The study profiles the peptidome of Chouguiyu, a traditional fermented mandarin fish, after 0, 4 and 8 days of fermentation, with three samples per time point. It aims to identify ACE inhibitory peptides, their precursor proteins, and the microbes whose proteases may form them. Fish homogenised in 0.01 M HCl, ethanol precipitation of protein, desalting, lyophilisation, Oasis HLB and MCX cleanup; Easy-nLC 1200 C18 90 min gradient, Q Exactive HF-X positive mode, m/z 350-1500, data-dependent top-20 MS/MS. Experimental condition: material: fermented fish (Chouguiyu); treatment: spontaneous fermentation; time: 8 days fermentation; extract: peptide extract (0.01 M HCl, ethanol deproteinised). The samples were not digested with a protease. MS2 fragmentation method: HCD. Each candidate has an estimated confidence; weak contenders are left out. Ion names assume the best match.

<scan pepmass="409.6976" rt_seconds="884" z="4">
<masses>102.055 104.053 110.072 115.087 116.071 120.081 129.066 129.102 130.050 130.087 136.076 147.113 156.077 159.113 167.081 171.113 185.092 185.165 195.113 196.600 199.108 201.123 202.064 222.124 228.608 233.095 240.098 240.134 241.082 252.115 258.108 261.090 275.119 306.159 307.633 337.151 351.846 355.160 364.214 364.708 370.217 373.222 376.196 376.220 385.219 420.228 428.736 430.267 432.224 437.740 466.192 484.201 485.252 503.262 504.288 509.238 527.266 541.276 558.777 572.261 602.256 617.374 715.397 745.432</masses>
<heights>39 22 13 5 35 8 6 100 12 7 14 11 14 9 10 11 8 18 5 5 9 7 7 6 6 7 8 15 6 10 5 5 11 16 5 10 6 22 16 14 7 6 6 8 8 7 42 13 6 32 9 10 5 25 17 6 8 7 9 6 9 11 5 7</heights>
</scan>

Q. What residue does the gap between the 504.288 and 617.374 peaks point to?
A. Subtraction gives 113.086, which matches the residue mass of leucine or isoleucine (L/I) (113.084).

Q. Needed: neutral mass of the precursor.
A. 1634.761 Da, the result of (m/z minus 1.00728) times 4.

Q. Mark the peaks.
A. 376.196 y3; 504.288 y4; 617.374 y5; 745.432 y6; 373.222 y6 2+; 437.740 y7 2+; 503.262 y8 2+; 364.214 y6-H2O 2+; 364.708 y6-NH3 2+; 428.736 y7-H2O 2+; 558.777 y9-H2O 2+; 240.134 b2-H2O; 355.160 b3-H2O; 484.201 b4-H2O; 102.055 a1; 104.053 imm(M)

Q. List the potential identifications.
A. EKDEEMEQIKRNS
ID confidence: 99%

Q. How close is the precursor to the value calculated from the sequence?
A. Error in ppm: +2.6 (calculated m/z 409.6965).

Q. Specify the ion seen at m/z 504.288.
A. Peak m/z 504.288 -> y4: the last 4 residues (KRNS), charge 1+.

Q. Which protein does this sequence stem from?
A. Fast skeletal muscle myosin heavy chain isoform 2 (G0YU49), residues 1581 to 1593; number of other genes with the same peptide: 3.

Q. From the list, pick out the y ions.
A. y3, y4, y5, y6, y7 and y8.